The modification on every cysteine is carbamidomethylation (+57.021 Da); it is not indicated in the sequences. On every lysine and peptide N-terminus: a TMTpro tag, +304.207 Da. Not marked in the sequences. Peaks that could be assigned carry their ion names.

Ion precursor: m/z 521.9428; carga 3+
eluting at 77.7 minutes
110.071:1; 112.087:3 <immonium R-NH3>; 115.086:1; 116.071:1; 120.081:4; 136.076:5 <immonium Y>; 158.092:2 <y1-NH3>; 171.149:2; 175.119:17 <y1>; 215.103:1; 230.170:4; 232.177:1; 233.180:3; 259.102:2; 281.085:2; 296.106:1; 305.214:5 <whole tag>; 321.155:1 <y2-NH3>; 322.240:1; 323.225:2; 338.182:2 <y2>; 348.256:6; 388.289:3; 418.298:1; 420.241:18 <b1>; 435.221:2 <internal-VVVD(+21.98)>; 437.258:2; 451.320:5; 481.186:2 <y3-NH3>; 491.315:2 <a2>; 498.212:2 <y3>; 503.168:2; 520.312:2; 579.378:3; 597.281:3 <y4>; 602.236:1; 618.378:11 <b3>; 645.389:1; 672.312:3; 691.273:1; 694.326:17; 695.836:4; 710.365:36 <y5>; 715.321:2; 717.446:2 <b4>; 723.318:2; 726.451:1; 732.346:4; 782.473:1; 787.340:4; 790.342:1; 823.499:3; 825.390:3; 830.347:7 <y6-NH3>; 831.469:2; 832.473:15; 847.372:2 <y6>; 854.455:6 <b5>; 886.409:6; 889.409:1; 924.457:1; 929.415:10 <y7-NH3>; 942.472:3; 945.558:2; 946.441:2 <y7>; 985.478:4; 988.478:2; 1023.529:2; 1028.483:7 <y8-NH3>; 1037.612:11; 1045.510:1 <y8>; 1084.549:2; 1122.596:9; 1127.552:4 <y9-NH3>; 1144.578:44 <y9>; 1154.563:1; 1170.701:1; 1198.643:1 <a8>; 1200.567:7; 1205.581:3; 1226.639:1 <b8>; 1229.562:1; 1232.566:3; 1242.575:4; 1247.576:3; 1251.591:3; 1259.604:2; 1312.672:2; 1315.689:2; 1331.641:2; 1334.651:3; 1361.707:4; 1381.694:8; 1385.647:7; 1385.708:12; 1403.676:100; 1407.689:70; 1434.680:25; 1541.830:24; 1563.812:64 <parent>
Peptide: DVVVDLVCYR plus a sodium ion in place of a proton (+21.982 Da), site not determined (prob. 90%)
Measured neutral mass: 1562.807 Da

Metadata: Organism: Rattus norvegicus. Digest: trypsin. Instrument: Q Exactive HF.